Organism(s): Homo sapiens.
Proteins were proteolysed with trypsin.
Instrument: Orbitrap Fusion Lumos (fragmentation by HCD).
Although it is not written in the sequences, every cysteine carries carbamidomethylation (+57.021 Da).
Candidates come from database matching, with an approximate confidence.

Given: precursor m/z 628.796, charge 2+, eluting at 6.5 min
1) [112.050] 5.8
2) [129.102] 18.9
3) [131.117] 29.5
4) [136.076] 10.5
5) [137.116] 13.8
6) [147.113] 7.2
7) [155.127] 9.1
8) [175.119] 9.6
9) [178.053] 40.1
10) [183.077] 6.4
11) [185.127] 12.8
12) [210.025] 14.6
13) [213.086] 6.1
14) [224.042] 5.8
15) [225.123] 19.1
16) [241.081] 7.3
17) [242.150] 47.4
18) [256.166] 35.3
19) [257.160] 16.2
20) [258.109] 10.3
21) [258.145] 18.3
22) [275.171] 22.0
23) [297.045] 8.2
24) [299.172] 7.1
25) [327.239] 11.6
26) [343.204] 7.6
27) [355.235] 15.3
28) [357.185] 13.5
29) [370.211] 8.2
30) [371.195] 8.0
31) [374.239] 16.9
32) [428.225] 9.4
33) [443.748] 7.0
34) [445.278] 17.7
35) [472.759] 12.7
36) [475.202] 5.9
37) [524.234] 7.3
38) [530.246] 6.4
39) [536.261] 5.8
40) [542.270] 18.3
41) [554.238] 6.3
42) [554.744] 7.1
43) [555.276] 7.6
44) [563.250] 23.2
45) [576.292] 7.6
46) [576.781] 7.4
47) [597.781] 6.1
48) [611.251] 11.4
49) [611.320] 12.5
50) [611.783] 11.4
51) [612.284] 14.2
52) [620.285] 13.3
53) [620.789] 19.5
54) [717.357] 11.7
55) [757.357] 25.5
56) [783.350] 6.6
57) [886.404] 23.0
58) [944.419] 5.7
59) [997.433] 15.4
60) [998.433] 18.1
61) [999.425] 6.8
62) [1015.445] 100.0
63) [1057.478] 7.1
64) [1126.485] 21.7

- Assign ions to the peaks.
  y1-H2O (137.116); y1 (155.127); b2-NH3 (225.123); b2 (242.150); a3 (343.204); y3 (357.185); b3 (371.195); y4 (428.225); y5 (542.270); y10-H2O++ (563.250); parent-NH3++ (620.285); parent-NH3++ isotope (620.789); y7 (757.357); y8 (886.404); y9-H2O (997.433); y9-NH3 (998.433); y9 (1015.445); y10-NH3 (1126.485)

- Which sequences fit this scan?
  LQEESQNASDK(+8.01)
Conf.: 99%
Competing matches: -